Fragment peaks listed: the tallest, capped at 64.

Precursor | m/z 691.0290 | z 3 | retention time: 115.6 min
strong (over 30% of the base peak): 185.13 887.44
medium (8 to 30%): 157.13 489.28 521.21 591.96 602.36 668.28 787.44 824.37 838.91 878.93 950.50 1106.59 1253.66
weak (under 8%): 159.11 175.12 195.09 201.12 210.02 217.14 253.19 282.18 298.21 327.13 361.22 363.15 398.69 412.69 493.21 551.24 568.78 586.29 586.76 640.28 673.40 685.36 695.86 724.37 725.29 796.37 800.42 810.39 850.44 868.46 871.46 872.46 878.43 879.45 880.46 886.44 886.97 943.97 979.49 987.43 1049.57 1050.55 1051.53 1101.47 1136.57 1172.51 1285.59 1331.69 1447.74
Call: IAIPGGDGHFGVYNAIQSVR, probability 99%
Molecular formula: C93H143N27O27
Calculated monoisotopic mass: 2070.0647 Da
Error: +0.2 ppm
Matched intensity: 72%
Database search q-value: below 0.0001
Protein match: Acyl-homoserine lactone acylase PvdQ (pvdQ, Q9I194)
Residues: 665-684
Organism: Pseudomonas aeruginosa
Neutral mass: 2070.065 Da
Order not fixed by the main ion series: G6-D7, S18-V19
Peak labels:
ion	m/z
y17(2+)	887.44
b2	185.13
y10	1106.59
y8	950.50
y11	1253.66
int. PGGDGH	521.21
a2	157.13
y4	489.28
y16(2+)	838.91
y17-NH3(2+)	878.93
y7	787.44
y17(3+)	591.96
y5	602.36
y17-H2O(2+)	878.43
y6	673.40
y1	175.12
b3	298.21
y3	361.22
y13(2+)	724.37
int. PGGD	327.13
y18(2+)	943.97
y9	1049.57
y12(2+)	695.86
y15(2+)	810.39
y13	1447.74
int. GH	195.09
y19(2+)	979.49
int. AIP	282.18

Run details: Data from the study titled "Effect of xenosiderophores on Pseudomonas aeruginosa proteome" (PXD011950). The sample material stems from Pseudomonas aeruginosa PAO1. The proteins underwent trypsin digestion. MS/MS acquired on Q Exactive.